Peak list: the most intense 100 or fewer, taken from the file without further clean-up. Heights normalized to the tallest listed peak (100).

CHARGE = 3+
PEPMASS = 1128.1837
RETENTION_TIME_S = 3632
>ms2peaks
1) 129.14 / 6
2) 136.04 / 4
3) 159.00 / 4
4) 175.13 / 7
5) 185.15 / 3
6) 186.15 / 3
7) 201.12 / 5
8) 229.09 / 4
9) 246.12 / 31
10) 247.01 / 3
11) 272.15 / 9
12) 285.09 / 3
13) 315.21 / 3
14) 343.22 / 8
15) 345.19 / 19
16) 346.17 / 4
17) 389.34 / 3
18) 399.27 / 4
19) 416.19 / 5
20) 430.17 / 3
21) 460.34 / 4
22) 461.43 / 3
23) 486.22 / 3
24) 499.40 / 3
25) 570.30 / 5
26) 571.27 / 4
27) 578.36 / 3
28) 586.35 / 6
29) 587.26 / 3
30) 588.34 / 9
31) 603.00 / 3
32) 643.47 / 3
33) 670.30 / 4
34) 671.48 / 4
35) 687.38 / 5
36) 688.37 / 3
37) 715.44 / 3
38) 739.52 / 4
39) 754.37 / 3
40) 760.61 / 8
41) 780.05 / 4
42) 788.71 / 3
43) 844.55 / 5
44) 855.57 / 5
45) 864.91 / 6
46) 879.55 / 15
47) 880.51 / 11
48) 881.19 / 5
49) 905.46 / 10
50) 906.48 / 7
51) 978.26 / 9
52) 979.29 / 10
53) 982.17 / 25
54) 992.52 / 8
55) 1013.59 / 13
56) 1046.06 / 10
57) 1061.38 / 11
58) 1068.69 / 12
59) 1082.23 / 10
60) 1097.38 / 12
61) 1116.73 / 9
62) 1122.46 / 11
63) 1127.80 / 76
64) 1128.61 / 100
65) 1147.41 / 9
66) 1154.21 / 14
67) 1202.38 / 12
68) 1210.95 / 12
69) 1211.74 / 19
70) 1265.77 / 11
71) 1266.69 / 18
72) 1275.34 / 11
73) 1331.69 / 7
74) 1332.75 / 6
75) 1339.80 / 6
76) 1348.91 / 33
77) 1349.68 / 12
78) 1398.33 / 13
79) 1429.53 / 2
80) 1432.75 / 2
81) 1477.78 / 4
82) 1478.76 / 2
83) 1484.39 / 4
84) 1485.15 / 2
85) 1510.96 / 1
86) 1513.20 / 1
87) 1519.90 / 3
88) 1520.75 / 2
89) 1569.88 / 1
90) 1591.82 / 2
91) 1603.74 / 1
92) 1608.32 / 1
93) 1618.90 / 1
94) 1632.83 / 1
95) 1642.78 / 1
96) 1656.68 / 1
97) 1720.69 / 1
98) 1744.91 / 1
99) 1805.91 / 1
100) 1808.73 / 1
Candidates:
- MNVAGDVFQNGESAPHHNPDSWISQSASFPR | 0.99
PTMs: none
Molecular formula: C146H212N44O48S
Calculated mass: 3381.5221 Da
Matched intensity: 43%
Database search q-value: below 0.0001
Protein: Zinc finger MYM-type protein 2 (Zmym2, Q9CU65)
Residues: 264-294
Protein's organism: Mus musculus
Marked peaks: 175.13 is y(1)+ | 229.09 is b(2)-NH3+ | 246.12 is b(2)+ | 272.15 is y(2)+ | 345.19 is b(3)+ | 399.27 is b(4)-NH3+ | 416.19 is b(4)+ | 570.30 is b(6)-H2O+ | 588.34 is b(6)+ | 670.30 is b(7)-NH3+ | 687.38 is b(7)+ | 688.37 is b(7)+ iso1 | 739.52 is y(13)++ | 864.91 is y(15)++ | 879.55 is y(8)+ | 880.51 is y(8)+ iso1 | 982.17 is y(17)++ | 992.52 is y(9)+ | 1013.59 is y(28)+++ | 1061.38 is y(19)++ | 1116.73 is y(20)-H2O++ | 1122.46 is precursor-H2O+++ | 1154.21 is y(21)++ | 1210.95 is y(22)++ | 1265.77 is y(11)+ | 1275.34 is y(23)++ | 1331.69 is b(13)-H2O+ | 1332.75 is b(13)-H2O+ iso1 | 1339.80 is y(24)-H2O++ | 1348.91 is y(24)++ | 1398.33 is y(25)++ | 1477.78 is y(13)+ | 1478.76 is y(13)+ iso1 | 1484.39 is y(27)++ | 1510.96 is y(28)-H2O++ | 1519.90 is y(28)++ | 1591.82 is y(14)+

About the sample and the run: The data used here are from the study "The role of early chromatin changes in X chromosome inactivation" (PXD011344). Organism(s): Mus musculus. Recorded for this sample: strain: TX1072 female embryonic stem cell line or derived clone; material: embryonic stem cell nuclear extract; extract: anti-FLAG immunoprecipitation, on-bead digest. The peptides come from proteins digested with trypsin. These are HCD spectra acquired on Orbitrap Fusion. MS2 resolution: low (0.5 m/z tolerance).